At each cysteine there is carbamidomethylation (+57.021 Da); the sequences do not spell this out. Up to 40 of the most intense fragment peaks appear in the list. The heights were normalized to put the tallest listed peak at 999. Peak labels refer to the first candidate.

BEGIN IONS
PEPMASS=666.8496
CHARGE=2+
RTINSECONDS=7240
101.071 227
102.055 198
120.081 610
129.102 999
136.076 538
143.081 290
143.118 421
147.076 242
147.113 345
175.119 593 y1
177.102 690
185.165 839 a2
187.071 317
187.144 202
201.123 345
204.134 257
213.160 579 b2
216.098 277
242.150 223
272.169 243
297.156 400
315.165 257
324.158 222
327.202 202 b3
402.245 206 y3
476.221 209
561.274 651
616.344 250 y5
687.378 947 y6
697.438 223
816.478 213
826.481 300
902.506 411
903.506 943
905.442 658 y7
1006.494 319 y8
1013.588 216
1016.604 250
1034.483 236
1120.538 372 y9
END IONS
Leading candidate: VLNTW[Dioxidation]ADVLNR
Conf.: fairly confident
Modified residues: dioxidation on W5; Calculated mass: 1331.6834 Da; Residues whose order the peaks leave open: V1-L2, D7-V8, L9-N10

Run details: Digestion was done with trypsin. The measurements used Q Exactive as the mass spectrometer and HCD for fragmentation.